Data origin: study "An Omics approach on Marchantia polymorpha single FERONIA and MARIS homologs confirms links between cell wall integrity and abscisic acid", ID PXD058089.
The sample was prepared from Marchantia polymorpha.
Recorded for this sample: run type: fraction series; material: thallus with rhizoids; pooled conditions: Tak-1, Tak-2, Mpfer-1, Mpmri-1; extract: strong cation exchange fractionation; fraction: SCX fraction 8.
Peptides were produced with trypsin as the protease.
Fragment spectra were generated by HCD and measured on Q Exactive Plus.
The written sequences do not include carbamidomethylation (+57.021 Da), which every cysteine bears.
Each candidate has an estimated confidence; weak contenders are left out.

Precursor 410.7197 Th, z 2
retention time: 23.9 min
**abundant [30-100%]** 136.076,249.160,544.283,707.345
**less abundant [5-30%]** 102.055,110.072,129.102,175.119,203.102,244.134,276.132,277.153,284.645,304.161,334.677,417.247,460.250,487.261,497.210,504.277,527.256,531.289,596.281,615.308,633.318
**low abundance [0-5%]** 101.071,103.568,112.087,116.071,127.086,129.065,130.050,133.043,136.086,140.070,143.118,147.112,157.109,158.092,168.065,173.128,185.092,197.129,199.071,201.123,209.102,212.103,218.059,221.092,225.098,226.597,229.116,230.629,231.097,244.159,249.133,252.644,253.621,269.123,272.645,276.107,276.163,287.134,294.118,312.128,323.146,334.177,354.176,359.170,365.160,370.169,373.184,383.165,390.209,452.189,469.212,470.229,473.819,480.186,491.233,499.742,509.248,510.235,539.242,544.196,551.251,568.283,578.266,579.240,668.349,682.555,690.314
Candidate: LYGPNTR (99%)
Calculated mass: 819.4239 Da
Precursor error: +1.2 ppm
Matched intensity: 56%
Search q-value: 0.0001
Fragment ions:
y1 175.12
y2 276.16
y3 390.21
y4 487.26
y4²⁺ 244.13
y5 544.28
y5²⁺ 272.65
y6 707.35
y6²⁺ 354.18
b2 277.15
b3 334.18
y1-H2O 157.11
y1-NH3 158.09
y3-NH3 373.18
y6-NH3 690.31
b5-H2O 527.26
a2 249.16
PN internal 212.10
YG internal 221.09
GPN internal 269.12
GPNT internal 370.17
imm(R-NH3) 112.09
imm(Y) 136.08